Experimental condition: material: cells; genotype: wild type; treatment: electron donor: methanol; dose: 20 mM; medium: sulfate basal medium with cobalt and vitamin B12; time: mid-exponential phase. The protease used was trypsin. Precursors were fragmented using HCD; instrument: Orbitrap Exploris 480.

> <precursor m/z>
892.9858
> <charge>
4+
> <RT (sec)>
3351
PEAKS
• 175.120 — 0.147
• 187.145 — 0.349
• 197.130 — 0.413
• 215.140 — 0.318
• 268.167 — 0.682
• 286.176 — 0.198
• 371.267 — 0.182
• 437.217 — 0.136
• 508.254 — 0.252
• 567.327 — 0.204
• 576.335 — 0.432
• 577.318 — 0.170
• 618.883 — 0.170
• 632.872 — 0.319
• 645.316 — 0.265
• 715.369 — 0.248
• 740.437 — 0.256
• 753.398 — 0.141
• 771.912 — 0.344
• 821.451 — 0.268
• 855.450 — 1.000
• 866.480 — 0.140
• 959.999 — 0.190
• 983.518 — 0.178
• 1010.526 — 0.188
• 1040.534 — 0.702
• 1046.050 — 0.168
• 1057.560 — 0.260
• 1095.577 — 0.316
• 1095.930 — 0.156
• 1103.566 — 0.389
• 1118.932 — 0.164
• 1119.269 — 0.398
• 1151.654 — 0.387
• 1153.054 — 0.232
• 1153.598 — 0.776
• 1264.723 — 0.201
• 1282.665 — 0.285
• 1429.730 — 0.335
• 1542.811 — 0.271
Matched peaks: 175.120: y(1), 187.145: a(2), 197.130: b(2)-18, 215.140: b(2), 268.167: b(3)-18, 286.176: b(3), 437.217: y(3), 508.254: y(4), 567.327: b(11)-18(2+), 576.335: b(11)(2+), 577.318: y(10)(2+), 632.872: b(12)(2+), 645.316: y(5), 715.369: y(12)(2+), 740.437: b(7), 771.912: y(13)(2+), 821.451: y(14)(2+), 855.450: y(7), 959.999: y(16)(2+), 983.518: y(8), 1010.526: y(17)(2+), 1040.534: y(9), 1046.050: y(18)(2+), 1057.560: y(28)(3+), 1103.566: y(19)(2+), 1118.932: y(30)(3+), 1119.269: y(30)(3+) M+1, 1151.654: b(11), 1282.665: y(11), 1429.730: y(12), 1542.811: y(13)
What it could be:
* LTAIGQRPISNIVDATNYVLFELGQPLHAFDR (0.99)
PTMs: none
Chemical formula: C162H254N44O47
Calculated monoisotopic mass: 3567.8838 Da
Explained intensity: 81%
Bonds covered: 22 of 31
Protein match: Phenylalanine--tRNA ligase beta subunit (pheT, A0A4V0YR52)
Neutral mass: 3567.914 Da